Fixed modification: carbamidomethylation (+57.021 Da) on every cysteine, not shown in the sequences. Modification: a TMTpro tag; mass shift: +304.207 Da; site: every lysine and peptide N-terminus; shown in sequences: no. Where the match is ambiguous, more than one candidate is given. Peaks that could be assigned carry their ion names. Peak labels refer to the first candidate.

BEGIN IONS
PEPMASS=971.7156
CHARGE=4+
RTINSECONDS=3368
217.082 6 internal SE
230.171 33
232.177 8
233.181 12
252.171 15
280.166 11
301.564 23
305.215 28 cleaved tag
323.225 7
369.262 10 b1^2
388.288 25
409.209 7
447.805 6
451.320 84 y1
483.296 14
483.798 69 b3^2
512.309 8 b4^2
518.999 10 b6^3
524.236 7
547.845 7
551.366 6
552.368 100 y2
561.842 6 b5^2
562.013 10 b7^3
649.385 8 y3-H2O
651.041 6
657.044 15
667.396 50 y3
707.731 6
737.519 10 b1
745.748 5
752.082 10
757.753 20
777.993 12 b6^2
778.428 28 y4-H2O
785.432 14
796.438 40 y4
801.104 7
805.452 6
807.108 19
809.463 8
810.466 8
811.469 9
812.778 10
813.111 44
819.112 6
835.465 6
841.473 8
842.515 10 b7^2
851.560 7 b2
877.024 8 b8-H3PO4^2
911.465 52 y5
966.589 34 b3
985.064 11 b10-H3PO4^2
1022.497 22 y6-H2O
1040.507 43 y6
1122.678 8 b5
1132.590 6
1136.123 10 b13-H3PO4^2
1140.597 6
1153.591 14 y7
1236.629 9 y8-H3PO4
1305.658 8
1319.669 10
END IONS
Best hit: KNDGVKES(ph)SESTNT(ph)T(ph)IEDEDTK
Match probability: 0.30
Lower-ranked matches: KNDGVKES(ph)SES(ph)TNTT(ph)IEDEDTK [0.20]; KNDGVKES(ph)SEST(ph)NTT(ph)IEDEDTK [0.15]; KNDGVKES(ph)SES(ph)T(ph)NTTIEDEDTK [0.05]
Localization is not certain.
Observed mass: 3882.833 Da

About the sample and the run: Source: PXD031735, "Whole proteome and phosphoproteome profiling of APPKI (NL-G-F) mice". Material from Mus musculus was analysed. Cleavage enzyme: trypsin. Peptides were fragmented with HCD and the spectra were recorded on Q Exactive HF.